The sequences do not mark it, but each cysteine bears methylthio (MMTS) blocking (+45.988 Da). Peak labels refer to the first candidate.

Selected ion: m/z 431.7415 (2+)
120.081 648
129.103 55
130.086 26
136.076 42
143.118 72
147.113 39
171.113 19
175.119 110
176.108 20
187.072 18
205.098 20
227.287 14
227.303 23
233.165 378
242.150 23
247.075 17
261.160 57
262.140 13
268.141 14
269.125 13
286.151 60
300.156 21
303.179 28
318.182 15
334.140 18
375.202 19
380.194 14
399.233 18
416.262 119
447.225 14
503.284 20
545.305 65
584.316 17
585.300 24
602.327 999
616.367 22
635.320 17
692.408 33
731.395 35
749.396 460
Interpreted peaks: 120.08 -> F immonium, 175.12 -> y1, 187.07 -> int GE, 205.10 -> int FG, 233.17 -> a2, 242.15 -> int IQ, 261.16 -> b2, 286.15 -> y2-NH3, 300.16 -> int GEI, 303.18 -> y2, 318.18 -> b3, 334.14 -> int FGE, 375.20 -> y6++, 399.23 -> y3-NH3, 416.26 -> y3, 447.23 -> b4, 545.31 -> y4, 584.32 -> y5-H2O, 585.30 -> y5-NH3, 602.33 -> y5, 749.40 -> y6
Plausible peptides:
1. LFGEIQR (0.99)
Monoisotopic mass: 861.4709 Da | Error: -2.8 ppm | Explained intensity: 86%

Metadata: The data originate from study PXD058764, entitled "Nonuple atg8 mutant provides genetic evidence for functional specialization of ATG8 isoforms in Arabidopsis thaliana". Species of origin: Arabidopsis thaliana. Experimental condition: strain: Col-0; material: seedlings, 7-day-old; extract: streptavidin pull-down of biotinylated proteins, on-bead trypsin digest. Proteins were digested with trypsin. Fragmentation was carried out by HCD, with Orbitrap Exploris 480 as the instrument.